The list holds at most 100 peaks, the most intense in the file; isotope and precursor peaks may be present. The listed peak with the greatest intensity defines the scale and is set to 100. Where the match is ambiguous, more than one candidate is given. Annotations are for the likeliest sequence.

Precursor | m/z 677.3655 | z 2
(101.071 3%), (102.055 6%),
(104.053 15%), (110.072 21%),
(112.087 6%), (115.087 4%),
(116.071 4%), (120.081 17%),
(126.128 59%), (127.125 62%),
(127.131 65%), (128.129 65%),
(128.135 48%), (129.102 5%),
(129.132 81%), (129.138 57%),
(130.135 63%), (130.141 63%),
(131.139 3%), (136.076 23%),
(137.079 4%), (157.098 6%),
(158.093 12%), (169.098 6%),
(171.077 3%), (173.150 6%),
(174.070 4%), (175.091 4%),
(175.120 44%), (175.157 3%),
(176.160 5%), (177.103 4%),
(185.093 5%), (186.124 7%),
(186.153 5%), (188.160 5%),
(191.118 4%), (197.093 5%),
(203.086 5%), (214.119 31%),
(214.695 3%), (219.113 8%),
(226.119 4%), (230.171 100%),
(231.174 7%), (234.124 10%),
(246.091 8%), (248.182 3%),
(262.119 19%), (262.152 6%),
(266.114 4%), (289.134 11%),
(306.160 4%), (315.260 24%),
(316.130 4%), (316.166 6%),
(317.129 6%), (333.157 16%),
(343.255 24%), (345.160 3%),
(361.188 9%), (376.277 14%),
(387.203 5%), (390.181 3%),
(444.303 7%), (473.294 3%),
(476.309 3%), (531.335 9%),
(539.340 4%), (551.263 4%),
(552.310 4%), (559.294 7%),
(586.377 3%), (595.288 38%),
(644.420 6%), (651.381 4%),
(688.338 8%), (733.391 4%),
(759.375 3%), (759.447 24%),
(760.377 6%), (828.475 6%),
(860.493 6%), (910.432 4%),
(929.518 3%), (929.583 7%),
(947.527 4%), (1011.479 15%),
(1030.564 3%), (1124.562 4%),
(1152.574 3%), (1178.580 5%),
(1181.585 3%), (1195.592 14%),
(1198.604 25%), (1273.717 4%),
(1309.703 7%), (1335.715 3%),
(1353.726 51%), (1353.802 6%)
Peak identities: 104.053 is M immonium, 112.087 is R-NH3 immonium, 126.128 is tag reporter, 127.125 is tag reporter, 127.131 is tag reporter, 128.129 is tag reporter, 128.135 is tag reporter, 129.132 is tag reporter, 129.138 is tag reporter, 130.135 is tag reporter, 130.141 is tag reporter, 131.139 is tag reporter, 158.093 is y1-NH3, 175.120 is y1, 230.171 is intact tag, 231.174 is intact tag iso1, 289.134 is y2-NH3, 306.160 is y2, 315.260 is a1, 343.255 is b1, 390.181 is y3-NH3, 444.303 is b2, 531.335 is b3, 595.288 is y5, 644.420 is b4, 759.447 is b5, 860.493 is b6, 910.432 is y8, 929.518 is b7-H2O, 947.527 is b7, 1011.479 is y9, 1030.564 is b8-H2O, 1353.726 is precursor
Call: (tmt)-ITSLDTSTMR
Assignment confidence: 0.99
PTMs: a TMT 6/10/11-plex tag on the N-terminus
Formula: C53[13C]4H101N14[15N]O20S
Backbone bonds with an ion: 9 of 9
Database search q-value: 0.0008
Protein match: Nuclear receptor coactivator 2 (NCOA2, Q15596)
Location: 280-289

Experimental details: The sample under study is from Homo sapiens. Recorded for this sample: strain: iPSC line with NKX2-1 GFP and SFTPC tdTomato reporters; material: iPSC-derived alveolar epithelial type 2 cells; genotype: doxycycline-inducible KRAS G12D in AAVS1; extract: whole proteome; tmt mix: doxycycline vs vehicle. Protease used: trypsin. The peptides were measured on Q Exactive HF-X. The software merged each recognised isotope cluster into one peak at charge 1.